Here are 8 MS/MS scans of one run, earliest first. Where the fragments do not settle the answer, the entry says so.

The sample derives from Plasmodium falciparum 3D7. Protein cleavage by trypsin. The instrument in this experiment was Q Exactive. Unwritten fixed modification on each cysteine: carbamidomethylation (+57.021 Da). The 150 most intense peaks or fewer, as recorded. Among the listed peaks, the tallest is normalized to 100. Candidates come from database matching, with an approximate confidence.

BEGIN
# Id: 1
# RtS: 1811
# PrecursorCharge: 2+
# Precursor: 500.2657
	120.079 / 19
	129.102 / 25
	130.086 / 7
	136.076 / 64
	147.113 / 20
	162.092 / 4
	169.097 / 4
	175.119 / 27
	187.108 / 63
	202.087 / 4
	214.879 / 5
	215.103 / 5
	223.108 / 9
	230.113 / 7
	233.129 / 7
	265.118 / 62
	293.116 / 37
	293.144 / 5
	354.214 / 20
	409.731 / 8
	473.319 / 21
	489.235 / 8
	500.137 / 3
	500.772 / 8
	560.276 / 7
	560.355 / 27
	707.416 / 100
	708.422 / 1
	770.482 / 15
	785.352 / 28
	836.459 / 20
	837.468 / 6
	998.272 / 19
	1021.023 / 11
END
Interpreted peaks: 175.119: y1, 473.319: y4, 560.355: y5, 707.416: y6, 354.214: y6 2+, 836.459: y7, 293.116: b2, 409.731: y7-H2O 2+, 265.118: a2, 120.079: imm(F), 136.076: imm(Y), 708.422: y6 isotope, 837.468: y7 isotope
Candidate peptides:
  YEFSGLKR, fairly high, 90%

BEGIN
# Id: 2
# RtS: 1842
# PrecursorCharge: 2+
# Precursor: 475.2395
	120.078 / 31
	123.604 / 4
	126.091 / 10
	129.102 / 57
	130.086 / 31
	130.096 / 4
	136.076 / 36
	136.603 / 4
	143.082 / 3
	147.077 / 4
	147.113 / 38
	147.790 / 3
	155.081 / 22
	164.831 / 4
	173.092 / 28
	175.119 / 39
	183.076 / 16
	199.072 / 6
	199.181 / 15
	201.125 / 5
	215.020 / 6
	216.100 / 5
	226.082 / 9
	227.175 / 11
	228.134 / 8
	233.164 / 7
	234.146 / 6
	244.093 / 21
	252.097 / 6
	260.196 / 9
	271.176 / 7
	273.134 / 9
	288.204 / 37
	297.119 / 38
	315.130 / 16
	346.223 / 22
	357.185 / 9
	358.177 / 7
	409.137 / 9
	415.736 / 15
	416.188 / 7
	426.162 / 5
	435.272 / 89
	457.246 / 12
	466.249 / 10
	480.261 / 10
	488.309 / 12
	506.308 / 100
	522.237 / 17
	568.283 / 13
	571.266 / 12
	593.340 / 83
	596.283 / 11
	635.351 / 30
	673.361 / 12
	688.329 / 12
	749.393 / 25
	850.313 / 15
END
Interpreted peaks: 175.119: y1, 288.204: y2, 435.272: y3, 506.308: y4, 635.351: y5, 749.393: y6, 315.130: b3, 271.176: y2-NH3, 183.076: b2-H2O, 297.119: b3-H2O, 426.162: b4-H2O, 173.092: a2
Candidate peptides:
  EANEAFIR, high, 98%

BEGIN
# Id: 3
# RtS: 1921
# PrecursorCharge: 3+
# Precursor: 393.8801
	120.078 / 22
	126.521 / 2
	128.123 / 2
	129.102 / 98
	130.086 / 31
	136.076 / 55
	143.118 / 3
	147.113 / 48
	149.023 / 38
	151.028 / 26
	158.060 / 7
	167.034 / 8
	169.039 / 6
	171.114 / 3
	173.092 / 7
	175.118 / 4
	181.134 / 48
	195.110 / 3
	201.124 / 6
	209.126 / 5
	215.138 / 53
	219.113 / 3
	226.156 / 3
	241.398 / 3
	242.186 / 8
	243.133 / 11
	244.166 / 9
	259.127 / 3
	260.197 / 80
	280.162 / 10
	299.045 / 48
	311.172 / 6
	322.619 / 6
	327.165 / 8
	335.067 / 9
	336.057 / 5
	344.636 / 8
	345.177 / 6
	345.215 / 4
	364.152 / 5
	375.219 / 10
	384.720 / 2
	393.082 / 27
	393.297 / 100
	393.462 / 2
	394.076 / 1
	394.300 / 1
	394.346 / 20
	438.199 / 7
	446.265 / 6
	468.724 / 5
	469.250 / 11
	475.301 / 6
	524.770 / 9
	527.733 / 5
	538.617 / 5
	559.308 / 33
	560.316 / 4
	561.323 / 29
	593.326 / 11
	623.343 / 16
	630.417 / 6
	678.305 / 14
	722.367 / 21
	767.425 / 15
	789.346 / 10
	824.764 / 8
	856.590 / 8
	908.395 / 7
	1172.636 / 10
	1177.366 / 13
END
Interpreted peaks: 147.113: y1, 260.197: y2, 375.219: y3, 446.265: y4, 593.326: y5, 722.367: y6, 469.250: y8 2+, 243.133: b2, 129.102: y1-H2O, 130.086: y1-NH3, 242.186: y2-H2O, 524.770: y9-H2O 2+, 215.138: a2, 327.165: internal-ESK-H2O, 345.177: internal-ESK, 120.078: imm(F)
Candidate peptides:
  LESKEFADLK, high, 99%

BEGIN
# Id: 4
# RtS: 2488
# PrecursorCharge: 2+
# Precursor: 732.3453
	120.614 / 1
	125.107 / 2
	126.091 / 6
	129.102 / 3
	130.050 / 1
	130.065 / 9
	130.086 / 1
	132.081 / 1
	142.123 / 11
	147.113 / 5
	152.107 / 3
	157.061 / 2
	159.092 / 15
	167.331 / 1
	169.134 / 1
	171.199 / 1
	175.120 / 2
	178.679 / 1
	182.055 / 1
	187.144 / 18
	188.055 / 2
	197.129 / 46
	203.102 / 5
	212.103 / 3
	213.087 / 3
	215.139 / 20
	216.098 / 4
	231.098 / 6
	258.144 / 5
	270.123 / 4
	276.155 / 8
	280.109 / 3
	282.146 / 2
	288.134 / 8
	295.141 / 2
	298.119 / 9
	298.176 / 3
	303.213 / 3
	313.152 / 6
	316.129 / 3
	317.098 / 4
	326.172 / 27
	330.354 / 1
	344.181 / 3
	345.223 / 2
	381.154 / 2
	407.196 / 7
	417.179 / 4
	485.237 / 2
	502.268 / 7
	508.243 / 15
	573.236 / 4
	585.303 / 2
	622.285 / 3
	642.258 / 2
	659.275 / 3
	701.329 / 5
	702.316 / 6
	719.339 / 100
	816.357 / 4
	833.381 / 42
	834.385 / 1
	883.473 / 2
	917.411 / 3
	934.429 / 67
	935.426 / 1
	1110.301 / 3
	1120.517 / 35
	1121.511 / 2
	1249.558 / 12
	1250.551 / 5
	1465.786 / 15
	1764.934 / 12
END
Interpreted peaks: none
Candidate peptides: no peptide assigned

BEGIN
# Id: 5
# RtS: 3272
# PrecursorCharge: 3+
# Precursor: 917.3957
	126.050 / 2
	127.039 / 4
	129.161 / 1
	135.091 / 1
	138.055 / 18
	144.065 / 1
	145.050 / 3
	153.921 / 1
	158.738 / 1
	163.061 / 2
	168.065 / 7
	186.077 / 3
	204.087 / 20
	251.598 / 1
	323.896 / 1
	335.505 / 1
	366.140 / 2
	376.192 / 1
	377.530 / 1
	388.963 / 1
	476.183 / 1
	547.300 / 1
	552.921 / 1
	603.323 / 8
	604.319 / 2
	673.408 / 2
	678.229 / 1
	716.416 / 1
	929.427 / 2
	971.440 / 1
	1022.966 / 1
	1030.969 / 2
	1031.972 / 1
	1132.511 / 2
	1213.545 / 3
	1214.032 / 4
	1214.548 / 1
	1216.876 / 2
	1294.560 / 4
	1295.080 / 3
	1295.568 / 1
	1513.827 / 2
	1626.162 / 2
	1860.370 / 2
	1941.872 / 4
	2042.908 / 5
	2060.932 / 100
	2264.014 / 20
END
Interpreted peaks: none
Candidate peptides: not identified

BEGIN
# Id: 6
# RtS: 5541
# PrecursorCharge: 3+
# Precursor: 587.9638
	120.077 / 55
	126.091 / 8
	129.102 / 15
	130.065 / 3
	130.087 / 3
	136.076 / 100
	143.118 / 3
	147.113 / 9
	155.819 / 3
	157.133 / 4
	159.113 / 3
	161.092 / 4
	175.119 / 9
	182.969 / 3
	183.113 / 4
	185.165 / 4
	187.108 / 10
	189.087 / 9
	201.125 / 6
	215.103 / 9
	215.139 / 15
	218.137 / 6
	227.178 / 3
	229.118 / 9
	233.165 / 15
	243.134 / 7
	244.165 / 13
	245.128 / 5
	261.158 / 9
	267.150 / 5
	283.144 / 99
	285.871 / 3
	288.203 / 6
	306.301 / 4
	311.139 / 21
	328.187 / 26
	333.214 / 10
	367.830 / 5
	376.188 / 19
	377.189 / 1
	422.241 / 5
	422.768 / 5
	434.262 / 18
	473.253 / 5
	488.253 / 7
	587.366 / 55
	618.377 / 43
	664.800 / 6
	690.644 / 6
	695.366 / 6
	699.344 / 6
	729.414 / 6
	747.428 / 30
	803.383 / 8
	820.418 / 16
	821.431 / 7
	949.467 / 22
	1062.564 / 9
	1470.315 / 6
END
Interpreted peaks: none
Candidate peptides: unidentified

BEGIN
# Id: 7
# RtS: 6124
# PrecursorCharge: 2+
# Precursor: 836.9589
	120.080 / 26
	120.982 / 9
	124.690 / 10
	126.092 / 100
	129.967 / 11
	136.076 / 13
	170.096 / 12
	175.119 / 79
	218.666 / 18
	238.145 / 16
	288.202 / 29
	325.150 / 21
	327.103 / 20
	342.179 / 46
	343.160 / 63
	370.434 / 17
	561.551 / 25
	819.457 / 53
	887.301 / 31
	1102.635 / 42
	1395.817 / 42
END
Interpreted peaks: none
Candidate peptides: no confident match

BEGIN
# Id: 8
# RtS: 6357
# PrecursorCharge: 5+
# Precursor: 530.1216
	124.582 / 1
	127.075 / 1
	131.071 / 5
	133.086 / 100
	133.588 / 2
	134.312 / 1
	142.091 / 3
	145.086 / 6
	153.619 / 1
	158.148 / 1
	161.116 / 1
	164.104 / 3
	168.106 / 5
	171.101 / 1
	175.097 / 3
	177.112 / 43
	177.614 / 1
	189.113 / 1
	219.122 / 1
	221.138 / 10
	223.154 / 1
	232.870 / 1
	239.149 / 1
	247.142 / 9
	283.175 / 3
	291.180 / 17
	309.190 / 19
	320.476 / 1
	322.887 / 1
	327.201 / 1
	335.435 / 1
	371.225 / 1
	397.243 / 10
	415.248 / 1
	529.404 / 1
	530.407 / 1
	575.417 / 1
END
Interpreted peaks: none
Candidate peptides: unassigned